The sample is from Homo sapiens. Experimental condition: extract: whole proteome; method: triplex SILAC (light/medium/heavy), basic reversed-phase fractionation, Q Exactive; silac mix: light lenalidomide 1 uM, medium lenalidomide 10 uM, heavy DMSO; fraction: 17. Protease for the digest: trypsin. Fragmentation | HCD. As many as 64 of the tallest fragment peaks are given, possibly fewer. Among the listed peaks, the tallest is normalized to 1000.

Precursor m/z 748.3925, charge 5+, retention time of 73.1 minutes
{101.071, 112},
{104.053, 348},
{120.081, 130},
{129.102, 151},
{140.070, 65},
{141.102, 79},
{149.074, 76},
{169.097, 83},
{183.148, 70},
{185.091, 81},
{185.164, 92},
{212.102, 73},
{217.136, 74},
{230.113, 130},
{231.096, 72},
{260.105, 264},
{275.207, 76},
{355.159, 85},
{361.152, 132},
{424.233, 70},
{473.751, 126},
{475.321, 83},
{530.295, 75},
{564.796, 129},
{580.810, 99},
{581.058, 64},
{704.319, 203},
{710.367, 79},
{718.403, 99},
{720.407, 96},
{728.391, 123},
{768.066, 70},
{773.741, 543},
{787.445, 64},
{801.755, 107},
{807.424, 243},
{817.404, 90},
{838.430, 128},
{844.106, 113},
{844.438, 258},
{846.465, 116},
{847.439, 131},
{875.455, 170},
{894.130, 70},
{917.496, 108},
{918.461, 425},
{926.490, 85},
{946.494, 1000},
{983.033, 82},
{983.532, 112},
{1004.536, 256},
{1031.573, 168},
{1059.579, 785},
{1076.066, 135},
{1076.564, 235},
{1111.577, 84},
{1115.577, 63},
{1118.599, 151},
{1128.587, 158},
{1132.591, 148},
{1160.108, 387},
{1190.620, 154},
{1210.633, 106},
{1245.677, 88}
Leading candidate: LVTREEFAIMQTPAGELYDKSIIQSAQQDSIKK, probability 0.99
Bond coverage: 20 of 32
Organism: Homo sapiens
Order taken from the database: L1-E6, G15-E16, Y18-D19, K20-I22, Q28-D29, S30-I31
Peak labels: 946.49: b(8); 1059.58: b(9); 773.74: y(21)+++; 1160.11: y(21)++; 104.05: imm M; 260.11: internal-MQ; 1004.54: y(9); 807.42: y(22)+++; 1076.56: y(19)++ iso1; 875.46: b(7); 1190.62: b(10); 129.10: y(1)-H2O; 1132.59: y(10); 1076.07: y(19)++; 361.15: internal-MQT; 120.08: imm F; 230.11: internal-QT; 473.75: b(8)++; 728.39: b(6); 846.47: y(7); 101.07: imm Q; 983.53: y(17)++ iso1; 917.50: y(8); 1210.63: y(22)++; 718.40: y(6); 185.16: a(2); 1245.68: y(11); 926.49: y(16)++; 355.16: internal-PAGE; 1111.58: y(20)++; 169.10: internal-PA; 475.32: y(4); 983.03: y(17)++; 141.10: internal-PA-CO; 710.37: b(12)++; 275.21: y(2); 530.30: b(9)++; 212.10: internal-QT-H2O; 787.45: y(14)++